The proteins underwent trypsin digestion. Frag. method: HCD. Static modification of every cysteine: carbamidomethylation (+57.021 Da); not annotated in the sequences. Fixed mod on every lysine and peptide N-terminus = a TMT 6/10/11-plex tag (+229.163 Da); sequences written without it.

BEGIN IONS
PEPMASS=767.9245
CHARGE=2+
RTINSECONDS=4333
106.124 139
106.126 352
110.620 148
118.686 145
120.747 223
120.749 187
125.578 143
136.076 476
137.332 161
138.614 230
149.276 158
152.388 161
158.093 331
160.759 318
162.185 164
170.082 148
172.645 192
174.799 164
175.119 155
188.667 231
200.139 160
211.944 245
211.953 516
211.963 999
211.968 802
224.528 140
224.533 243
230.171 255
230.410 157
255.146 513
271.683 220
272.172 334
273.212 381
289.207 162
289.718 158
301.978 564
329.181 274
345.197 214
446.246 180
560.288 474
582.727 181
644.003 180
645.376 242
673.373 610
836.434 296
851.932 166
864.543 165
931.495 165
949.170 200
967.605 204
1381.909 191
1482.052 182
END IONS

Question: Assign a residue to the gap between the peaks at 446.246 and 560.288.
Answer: They sit 114.042 apart, and that matches asparagine (N) (residue mass 114.043).

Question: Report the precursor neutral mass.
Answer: Neutral mass: 1533.834 Da; formula: (m/z − 1.00728) × 2.

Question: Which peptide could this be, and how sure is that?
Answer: DTNLYVTNLPR
Confidence: 99%
Competing matches: n/a

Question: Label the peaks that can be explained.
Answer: 175.119 y1; 272.172 y2; 345.197 b1; 446.246 b2; 560.288 b3; 673.373 b4; 836.434 b5; 158.093 y1-NH3; 255.146 y2-NH3; 645.376 a4; 329.181 int(TNL); 136.076 imm(Y); 230.171 tag ion

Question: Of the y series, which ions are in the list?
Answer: y1 and y2.

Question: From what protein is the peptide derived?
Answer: Protein sex-lethal (Sxl, P19339), residues 210 to 220; the same sequence is also encoded elsewhere (other genes: 2).

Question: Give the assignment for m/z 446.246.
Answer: The ion at m/z 446.246 is b2, corresponding to the first 2 residues (DT), charge 1+.

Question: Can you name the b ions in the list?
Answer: b1, b2, b3, b4 and b5.